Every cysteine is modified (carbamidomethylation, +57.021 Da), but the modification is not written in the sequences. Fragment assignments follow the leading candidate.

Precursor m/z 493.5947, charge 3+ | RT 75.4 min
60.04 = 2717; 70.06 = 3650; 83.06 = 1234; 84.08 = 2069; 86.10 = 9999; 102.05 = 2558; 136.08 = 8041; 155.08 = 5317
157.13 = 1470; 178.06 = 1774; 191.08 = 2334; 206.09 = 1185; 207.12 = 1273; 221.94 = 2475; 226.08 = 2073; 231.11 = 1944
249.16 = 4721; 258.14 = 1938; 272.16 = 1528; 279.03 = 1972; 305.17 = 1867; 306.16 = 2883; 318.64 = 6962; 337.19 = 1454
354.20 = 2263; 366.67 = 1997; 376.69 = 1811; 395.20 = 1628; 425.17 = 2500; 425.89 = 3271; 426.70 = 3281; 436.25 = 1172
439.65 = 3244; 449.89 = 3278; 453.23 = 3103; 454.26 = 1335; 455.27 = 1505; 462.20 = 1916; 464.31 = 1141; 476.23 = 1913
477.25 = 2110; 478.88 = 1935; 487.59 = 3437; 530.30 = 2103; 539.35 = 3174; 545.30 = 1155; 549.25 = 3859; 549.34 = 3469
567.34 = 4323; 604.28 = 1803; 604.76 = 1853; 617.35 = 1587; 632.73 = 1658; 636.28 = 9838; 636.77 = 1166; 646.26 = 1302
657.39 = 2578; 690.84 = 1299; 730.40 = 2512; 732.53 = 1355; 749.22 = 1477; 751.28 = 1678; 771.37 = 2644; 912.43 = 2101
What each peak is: 60.04 (imm S), 70.06 (imm P), 86.10 (imm L/I), 136.08 (imm Y), 258.14 (internal GVT), 306.16 (y2), 318.64 (y5 2+), 366.67 (y6-NH3 2+), 454.26 (internal PGVTV), 487.59 (precursor-H2O 3+), 549.25 (y4), 549.34 (b6-H2O), 567.34 (b6), 636.28 (y5), 730.40 (b7), 912.43 (y7)
Candidates:
#1 LPGVTVYLSQDMR (confidence 90%)
Mods: none
Elemental formula: C65H107N17O20S
Precursor error: +1.6 ppm
Explained intensity: 41%
Backbone bonds with an ion: 5 of 12
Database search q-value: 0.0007
Stretches of unproven order: L1-V6, Q10-D11, M12-R13

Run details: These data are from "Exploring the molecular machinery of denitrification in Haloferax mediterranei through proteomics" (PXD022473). The sample was prepared from Haloferax mediterranei ATCC 33500. Recorded for this sample: strain: R-4 (ATCC 33500); material: membrane fraction (detergent micelles); genotype: wild type; treatment: anaerobic with 50 mM nitrate (denitrifying); time: 6 days anaerobic incubation; medium: 20% salt water with 0.5% yeast extract; extract: Triton X-100 solubilised membrane proteins; method: reversed-phase peptide LC, positive ESI QTOF, Auto MS/MS. The digest was prepared with trypsin. Peptides were fragmented with CID.